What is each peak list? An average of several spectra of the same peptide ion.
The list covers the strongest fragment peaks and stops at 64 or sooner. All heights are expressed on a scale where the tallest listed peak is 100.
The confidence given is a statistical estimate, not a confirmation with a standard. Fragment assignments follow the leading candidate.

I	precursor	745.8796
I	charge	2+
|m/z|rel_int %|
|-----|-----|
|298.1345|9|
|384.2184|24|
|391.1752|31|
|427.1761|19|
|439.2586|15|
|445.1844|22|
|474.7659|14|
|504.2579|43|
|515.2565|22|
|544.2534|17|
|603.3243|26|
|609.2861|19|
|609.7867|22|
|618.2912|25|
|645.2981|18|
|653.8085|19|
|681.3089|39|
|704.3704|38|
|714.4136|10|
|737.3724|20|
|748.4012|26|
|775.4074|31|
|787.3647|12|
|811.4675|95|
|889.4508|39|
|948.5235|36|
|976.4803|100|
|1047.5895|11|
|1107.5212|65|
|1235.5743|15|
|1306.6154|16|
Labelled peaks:
391.18: y3
504.26: y4
603.32: y5
704.37: y6
775.41: y7
889.45: y8
976.48: y9
1107.52: y10
1235.57: y11
618.29: y11(2+)
1306.62: y12
653.81: y12(2+)
384.22: b4
515.26: b5
787.36: b8
609.29: y11-H2O(2+)
645.30: y12-NH3(2+)
609.79: y11-H2O(2+) 13C
Rank 1: ALAQMSNATVIDEK (confidence 99%)
Formula: C62H107N17O23S
Share of listed intensity explained: 63%

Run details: The material is from Zea mays. Fragmentation mode: CID.